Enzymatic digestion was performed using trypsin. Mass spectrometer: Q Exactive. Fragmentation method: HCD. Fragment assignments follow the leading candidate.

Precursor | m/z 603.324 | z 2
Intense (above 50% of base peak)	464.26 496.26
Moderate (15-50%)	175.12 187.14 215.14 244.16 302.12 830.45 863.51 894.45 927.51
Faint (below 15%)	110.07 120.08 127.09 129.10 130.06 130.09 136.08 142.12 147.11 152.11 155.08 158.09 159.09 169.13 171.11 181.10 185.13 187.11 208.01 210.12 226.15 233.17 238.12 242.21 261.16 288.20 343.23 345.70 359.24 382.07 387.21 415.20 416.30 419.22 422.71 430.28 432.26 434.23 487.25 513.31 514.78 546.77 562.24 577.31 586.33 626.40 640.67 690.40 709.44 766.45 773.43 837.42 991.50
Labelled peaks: y1 (175.12) | y2 (288.20) | y3 (359.24) | y4 (430.28) | y5 (577.31) | y6 (690.40) | y6^2 (345.70) | y7^2 (419.22) | y8 (894.45) | y9 (991.50) | y9^2 (496.26) | y10^2 (546.77) | b2 (215.14) | y1-17 (158.09) | y5-64 (513.31) | y6-64 (626.40) | y7-64 (773.43) | y8-64 (830.45) | y9-64 (927.51) | y9-64^2 (464.26) | a2 (187.14) | int(PGM(+15.99)) (302.12) | int(PGM(+15.99)L) (415.20)
Peptide: ITPGM(+15.99)LM(+15.99)AALR
Assignment confidence: 0.99
Could also be: -
Calculated mass: 1204.6308 Da | Bonds covered: 10 of 10 | Residues whose order the peaks leave open: none